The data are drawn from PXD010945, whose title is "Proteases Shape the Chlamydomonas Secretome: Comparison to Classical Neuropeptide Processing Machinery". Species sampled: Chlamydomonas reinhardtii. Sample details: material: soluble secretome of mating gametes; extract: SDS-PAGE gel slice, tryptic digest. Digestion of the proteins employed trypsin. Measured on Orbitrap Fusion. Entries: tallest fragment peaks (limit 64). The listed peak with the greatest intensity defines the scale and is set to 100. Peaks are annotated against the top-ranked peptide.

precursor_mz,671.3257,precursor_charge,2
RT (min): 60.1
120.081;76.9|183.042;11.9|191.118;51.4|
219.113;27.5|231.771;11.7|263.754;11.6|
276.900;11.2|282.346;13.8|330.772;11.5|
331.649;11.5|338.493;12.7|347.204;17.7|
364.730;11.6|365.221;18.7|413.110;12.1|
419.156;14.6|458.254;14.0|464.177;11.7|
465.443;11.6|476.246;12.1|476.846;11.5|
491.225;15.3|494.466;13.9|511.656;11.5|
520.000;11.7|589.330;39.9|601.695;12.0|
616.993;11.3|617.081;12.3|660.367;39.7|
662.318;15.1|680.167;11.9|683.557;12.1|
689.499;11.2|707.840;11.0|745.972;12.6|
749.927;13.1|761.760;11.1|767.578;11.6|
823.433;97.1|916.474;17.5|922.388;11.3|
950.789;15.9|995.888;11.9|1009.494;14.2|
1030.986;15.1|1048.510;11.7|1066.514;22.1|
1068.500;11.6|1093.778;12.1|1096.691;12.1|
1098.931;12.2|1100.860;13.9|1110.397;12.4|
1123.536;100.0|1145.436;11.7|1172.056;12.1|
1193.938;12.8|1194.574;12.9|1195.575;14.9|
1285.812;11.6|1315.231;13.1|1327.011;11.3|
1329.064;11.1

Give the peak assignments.
1123.536 y11, 823.433 y7, 120.081 immonium F, 191.118 a2, 589.330 y5, 660.367 y6, 219.113 b2, 1066.514 y10, 347.204 y3, 662.318 prec-H2O^2, 1195.575 y12 isotope, 1009.494 y9, 1194.574 y12, 476.246 y4, 1048.510 y10-H2O

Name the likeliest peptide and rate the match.
FAGGGEYALETAR
Posterior probability: 99%

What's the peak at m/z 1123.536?
Ion y11 is the peak at m/z 1123.536: the last 11 residues (GGGEYALETAR), charge 1+.

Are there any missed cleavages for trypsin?
It has none.